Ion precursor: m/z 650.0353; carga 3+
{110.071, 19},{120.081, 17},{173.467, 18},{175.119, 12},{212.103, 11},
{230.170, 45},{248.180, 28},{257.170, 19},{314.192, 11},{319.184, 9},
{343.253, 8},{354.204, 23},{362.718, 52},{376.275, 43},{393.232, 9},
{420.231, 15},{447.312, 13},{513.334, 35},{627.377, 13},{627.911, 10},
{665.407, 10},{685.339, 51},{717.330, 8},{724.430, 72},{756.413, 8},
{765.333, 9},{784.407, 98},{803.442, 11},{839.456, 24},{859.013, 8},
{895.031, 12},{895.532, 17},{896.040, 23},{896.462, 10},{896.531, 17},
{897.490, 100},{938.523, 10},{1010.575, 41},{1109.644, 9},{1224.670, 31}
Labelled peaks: 376.275 y1 +K(+229.16), 513.334 y2 +H, 257.170 y2^2, 627.377 y3 +N, 314.192 y3^2, 724.430 y4 +P, 362.718 y4^2, 839.456 y5 +D, 420.231 y5^2, 938.523 y6 +V, 393.232 b1 +(+229.16)-Y, 685.339 b3 +YE, 784.407 b4 +V, 897.490 b5 +I, 1010.575 b6 +L, 1109.644 b7 +V, 1224.670 b8 +D, 354.204 y4-NH3^2, 756.413 a4, 212.103 internal-PN, 110.071 imm(H), 230.170 intact tag
ID: (+229.16)-YYEVILVDPNHK(+229.16), 0.99
Mods: a TMT 6/10/11-plex tag on the N-terminus and a TMT 6/10/11-plex tag on K12 | Formula: C86[13C]8H144N18[15N]2O24 | Monoisotopic mass: 1947.0871 Da | Bond coverage: 10 of 11 | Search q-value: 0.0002 | Organism: Chaetomium thermophilum | Residues whose order the peaks leave open: Y2-E3

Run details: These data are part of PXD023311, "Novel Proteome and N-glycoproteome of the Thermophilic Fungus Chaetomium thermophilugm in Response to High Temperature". Biological source: Thermochaetoides thermophila. Proteins were proteolysed with trypsin. The peptide ions were fragmented by HCD; the mass spectrometer was Q Exactive Plus.